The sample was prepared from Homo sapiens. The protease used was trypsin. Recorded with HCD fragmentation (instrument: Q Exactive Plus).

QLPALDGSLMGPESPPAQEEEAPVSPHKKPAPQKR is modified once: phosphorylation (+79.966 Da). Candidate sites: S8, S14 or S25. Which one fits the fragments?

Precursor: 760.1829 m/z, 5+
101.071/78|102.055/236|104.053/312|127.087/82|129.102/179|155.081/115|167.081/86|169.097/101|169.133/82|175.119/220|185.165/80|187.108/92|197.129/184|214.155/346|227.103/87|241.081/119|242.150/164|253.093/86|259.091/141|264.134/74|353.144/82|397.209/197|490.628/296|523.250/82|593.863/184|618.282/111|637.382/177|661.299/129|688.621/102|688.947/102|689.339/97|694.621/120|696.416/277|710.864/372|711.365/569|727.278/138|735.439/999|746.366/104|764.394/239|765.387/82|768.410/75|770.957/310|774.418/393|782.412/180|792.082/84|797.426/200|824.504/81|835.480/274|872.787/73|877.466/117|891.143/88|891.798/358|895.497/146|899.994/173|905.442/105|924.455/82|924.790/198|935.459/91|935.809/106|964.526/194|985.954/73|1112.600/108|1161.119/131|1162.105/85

Putting the modification on S14 matches b8+ at 782.412, b9+ at 895.497 and y24+++ at 905.442; putting it on S8 does not. The evidence from y13++ at 735.439, y14++ at 770.957 and y21+++ at 774.418 fits S14 and not S25. The site is S14: QLPALDGSLMGPES[Phospho]PPAQEEEAPVSPHKKPAPQKR.

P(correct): 95%
Peak identities: 101.071 = a1+, 102.055 = imm(E), 104.053 = imm(M), 127.087 = int GP-CO, 155.081 = int GP, 169.097 = int PA, 169.133 = int PV-CO, 175.119 = y1+, 187.108 = int VS, 197.129 = int PV, 214.155 = a2+, 227.103 = int PE, 241.081 = int EE-H2O, 242.150 = b2+, 259.091 = int EE, 397.209 = int PALD, 490.628 = y13+++, 523.250 = int PPAQE, 593.863 = y10++, 637.382 = y11++, 696.416 = y6+, 735.439 = y13++, 764.394 = b8-H2O+, 765.387 = b8-NH3+, 770.957 = y14++, 774.418 = y21+++, 782.412 = b8+, 824.504 = y7+, 835.480 = y15++, 895.497 = b9+, 899.994 = y16++, 905.442 = y24+++, 924.455 = y25+++, 924.790 = y25+++ isotope, 964.526 = y17++, 1112.600 = y20++, 1161.119 = y21++